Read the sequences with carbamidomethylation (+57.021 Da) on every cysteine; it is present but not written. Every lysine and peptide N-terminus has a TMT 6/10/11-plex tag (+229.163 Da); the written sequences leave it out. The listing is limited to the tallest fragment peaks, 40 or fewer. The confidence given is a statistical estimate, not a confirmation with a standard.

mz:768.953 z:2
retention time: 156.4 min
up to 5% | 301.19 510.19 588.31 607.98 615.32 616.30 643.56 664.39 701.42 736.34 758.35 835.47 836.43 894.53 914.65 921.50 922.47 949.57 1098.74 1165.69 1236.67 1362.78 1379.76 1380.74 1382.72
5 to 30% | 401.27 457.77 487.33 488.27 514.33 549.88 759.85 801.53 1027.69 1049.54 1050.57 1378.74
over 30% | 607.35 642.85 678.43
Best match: KVDIIADAAY [secure, 99%]
PTMs: only the fixed ones; Chemical formula: C65[13C]8H119N13[15N]2O20; Calculated monoisotopic mass: 1535.8965 Da; Share of listed intensity explained: 68%; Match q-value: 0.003; Peptide ends: one end was not made by the enzyme; Residues whose order the peaks leave open: K1-D3
Fragment matches:
  510.19 y5
  514.33 b5²⁺
  549.88 b6²⁺
  607.35 b7²⁺
  642.85 b8²⁺
  678.43 b9²⁺
  736.34 y7
  759.85 precursor-H2O²⁺
  801.53 b3
  914.65 b4
  1027.69 b5
  1098.74 b6

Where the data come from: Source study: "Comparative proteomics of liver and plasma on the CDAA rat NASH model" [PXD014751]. The material is from Rattus norvegicus. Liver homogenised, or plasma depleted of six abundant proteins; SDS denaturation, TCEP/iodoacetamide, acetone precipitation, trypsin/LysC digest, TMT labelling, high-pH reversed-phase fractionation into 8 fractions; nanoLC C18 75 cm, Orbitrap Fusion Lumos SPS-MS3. Conditions of this sample: strain: Han Wistar (RjHan:WI); time: 12 weeks on diet; diet: CDAA and CSAA animals mixed in one TMT plex. Digestion: trypsin. Instrument: Orbitrap Fusion Lumos; fragmentation: CID. MS2 resolution: low (0.5 m/z tolerance).